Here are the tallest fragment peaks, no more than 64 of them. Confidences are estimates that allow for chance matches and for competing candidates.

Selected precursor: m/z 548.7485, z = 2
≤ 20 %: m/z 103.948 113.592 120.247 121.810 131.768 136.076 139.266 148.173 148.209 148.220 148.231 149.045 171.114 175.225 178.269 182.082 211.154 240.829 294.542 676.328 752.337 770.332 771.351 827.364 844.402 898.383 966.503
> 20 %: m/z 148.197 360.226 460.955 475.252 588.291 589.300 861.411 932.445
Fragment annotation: 136.076: Imm-Y, 182.082: y1, 360.226: c3, 475.252: c4, 588.291: c5-H, 589.300: c5, 676.328: c6, 770.332: b7-NH3, 861.411: c8, 932.445: c9
Ranking:
1. QTIDNSQGAY (very high)
Elemental formula: C45H69N13O19
Precursor mass error: -0.7 ppm
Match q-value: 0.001
Species: Homo sapiens

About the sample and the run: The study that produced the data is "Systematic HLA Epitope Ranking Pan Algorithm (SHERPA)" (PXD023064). The sample under study is from Homo sapiens. The samples were not digested with a protease. Data were collected with EThcD fragmentation on Orbitrap Fusion Lumos.